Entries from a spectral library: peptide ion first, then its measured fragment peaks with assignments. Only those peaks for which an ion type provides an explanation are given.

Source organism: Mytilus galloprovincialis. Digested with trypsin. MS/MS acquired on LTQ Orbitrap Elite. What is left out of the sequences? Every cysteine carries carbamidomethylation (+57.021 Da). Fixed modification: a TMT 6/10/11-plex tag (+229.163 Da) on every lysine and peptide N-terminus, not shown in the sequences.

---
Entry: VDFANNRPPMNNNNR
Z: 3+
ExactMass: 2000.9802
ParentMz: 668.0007
mz_array: [112.087, 158.093, 175.119, 230.170, 272.135, 301.244, 329.239, 403.203, 440.194, 444.265, 563.338, 591.333, 631.291, 662.371, 762.329, 776.413, 842.355, 859.383, 890.457, 939.410, 956.437, 1029.524, 1046.550, 1209.547, 1394.625, 1558.719]
intensity_array: [8.80, 6.51, 18.99, 100.00, 7.09, 14.12, 8.59, 5.04, 4.94, 37.52, 5.13, 29.13, 10.09, 24.15, 9.05, 16.63, 7.82, 38.55, 10.23, 29.64, 82.81, 10.44, 8.93, 5.01, 5.59, 20.52]
label: ["R-NH3 immonium", "y1-NH3", "y1", "tag ion", "y2-NH3", "a1", "b1", "y3", "int. PPMN", "b2", "a3", "b3", "y5", "b4", "y6", "b5", "y7-NH3", "y7", "b6", "y8-NH3", "y8", "b7-NH3", "b7", "y10-NH3", "y12-NH3", "y13"]
Est. probability: 99%